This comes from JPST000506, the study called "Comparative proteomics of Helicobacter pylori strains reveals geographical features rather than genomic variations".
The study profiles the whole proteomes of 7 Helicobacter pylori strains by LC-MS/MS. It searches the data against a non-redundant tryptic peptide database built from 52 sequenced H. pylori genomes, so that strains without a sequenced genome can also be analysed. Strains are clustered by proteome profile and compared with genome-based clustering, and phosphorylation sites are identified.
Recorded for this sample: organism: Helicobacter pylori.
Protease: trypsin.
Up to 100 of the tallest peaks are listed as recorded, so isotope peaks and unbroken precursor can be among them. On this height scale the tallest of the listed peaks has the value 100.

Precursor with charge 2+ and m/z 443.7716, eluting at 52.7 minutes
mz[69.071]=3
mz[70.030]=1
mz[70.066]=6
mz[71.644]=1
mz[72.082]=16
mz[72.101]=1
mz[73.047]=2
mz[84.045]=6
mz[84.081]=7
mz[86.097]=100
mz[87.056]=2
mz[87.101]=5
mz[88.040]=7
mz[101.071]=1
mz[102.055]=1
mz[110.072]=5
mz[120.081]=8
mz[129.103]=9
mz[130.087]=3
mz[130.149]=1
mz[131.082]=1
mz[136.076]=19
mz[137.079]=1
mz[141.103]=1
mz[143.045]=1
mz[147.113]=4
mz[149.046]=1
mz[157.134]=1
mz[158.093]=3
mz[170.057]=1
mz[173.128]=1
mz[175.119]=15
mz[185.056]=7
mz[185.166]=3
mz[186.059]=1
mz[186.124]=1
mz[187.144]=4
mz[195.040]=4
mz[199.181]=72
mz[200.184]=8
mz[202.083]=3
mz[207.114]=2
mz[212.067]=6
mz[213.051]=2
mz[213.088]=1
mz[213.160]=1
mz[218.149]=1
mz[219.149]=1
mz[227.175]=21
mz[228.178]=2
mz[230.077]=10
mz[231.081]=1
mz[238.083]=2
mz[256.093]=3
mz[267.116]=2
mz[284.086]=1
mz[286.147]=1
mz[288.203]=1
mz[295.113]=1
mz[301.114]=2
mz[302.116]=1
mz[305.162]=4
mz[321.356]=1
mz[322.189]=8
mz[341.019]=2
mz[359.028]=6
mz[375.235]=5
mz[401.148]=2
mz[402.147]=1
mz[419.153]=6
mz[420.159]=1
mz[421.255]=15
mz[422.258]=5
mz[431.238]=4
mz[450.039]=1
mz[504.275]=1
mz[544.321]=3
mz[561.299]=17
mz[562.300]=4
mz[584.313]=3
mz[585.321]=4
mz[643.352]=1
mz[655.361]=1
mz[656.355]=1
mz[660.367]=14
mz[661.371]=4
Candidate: IIVGESLR [99%]
Modifications: none
Calculated monoisotopic mass: 885.5284 Da
Matched intensity: 59%
Backbone bonds with an ion: 6 of 7
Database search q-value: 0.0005
Observed mass: 885.529 Da
Peaks accounted for: y1 = 175.119 | y2 = 288.203 | y3 = 375.235 | y4 = 504.275 | y5 = 561.299 | y6 = 660.367 | b2 = 227.175 | y1-17 = 158.093 | a2 = 199.181 | internal IV-28 = 185.166 | internal IV = 213.160 | V immonium = 72.082 | E-18 immonium = 84.045 | L/I immonium = 86.097 | E immonium = 102.055 | L/I immonium isotope = 87.101 | a2 isotope = 200.184 | b2 isotope = 228.178 | y5 isotope = 562.300 | y6 isotope = 661.371